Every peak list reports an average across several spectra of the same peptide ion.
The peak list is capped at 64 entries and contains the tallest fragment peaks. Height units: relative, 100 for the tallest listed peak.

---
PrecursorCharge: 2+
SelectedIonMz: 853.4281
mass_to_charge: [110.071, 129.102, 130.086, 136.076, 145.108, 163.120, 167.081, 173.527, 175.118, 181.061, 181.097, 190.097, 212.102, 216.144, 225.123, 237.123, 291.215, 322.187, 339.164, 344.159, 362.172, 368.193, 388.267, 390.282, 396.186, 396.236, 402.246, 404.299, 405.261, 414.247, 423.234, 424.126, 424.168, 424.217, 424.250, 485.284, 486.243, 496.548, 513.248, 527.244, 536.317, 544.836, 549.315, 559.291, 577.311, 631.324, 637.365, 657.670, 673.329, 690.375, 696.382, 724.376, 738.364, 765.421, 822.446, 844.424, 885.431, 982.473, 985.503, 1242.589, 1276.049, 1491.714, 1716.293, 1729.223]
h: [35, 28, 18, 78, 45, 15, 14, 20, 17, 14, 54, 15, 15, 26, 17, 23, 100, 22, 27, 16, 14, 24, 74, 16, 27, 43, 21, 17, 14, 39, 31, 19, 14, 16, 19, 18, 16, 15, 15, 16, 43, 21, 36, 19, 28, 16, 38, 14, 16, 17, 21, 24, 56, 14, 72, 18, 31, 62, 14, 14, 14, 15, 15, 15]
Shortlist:
1. [+144.1021]-APTYFC[+57.0215]GQTLTFR - high
Mods: an iTRAQ 4-plex tag on the N-terminus and carbamidomethylation on C6 | Monoisotopic mass: 1704.8416 Da | Explained intensity: 42% | Backbone bonds with an ion: 11 of 12 | Stretches of unproven order: P2-T3
Ions assigned:
ion	m/z
immonium Y	136.076
whole tag	145.108
y1	175.118
b1	216.144
y2	322.187
internal PTY-H2O	344.159
internal PTY	362.172
b3-H2O	396.236
b3	414.247
y3	423.234
y4	536.317
a4	549.315
b4-H2O	559.291
b4	577.311
y5	637.365
a5	696.382
b5	724.376
y6	765.421
y7	822.446
precursor-H2O²⁺	844.424
y8	982.473

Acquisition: Species sampled: Plasmodium falciparum. Fragmentation technique: HCD.